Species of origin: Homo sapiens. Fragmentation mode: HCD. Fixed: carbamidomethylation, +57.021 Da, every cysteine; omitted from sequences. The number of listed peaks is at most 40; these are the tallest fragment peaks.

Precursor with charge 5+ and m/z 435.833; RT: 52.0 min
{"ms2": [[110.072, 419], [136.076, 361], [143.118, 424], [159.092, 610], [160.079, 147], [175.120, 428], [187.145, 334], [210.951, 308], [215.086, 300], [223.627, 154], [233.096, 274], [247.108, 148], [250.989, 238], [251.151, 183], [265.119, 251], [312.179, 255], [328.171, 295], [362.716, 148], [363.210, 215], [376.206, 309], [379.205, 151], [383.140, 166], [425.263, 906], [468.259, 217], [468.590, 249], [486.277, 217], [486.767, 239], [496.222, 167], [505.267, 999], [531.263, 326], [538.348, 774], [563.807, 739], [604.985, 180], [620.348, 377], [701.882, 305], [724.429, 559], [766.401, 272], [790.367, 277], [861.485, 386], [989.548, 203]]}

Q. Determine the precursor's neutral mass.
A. (m/z − 1.00728) × 5 = 2174.129 Da.

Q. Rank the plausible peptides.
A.
1) MTLQGLEYLHQHWILHR (prob. 99%)

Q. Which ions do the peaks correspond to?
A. 110.07 (imm H) | 136.08 (imm Y) | 159.09 (imm W) | 175.12 (y1) | 215.09 (b2-H2O) | 233.10 (b2) | 251.15 (int LH) | 312.18 (y2) | 328.17 (b3-H2O) | 362.72 (y5²⁺) | 376.21 (y8³⁺) | 425.26 (y3) | 468.26 (y10³⁺) | 468.59 (y10³⁺ isotope) | 486.77 (y7-NH3²⁺) | 531.26 (b5) | 538.35 (y4) | 563.81 (y8²⁺) | 620.35 (y9²⁺) | 701.88 (y10²⁺) | 724.43 (y5) | 766.40 (y11²⁺) | 861.49 (y6) | 989.55 (y7)

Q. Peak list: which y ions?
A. y1, y2, y3, y4, y5, y6, y7, y8, y9, y10 and y11.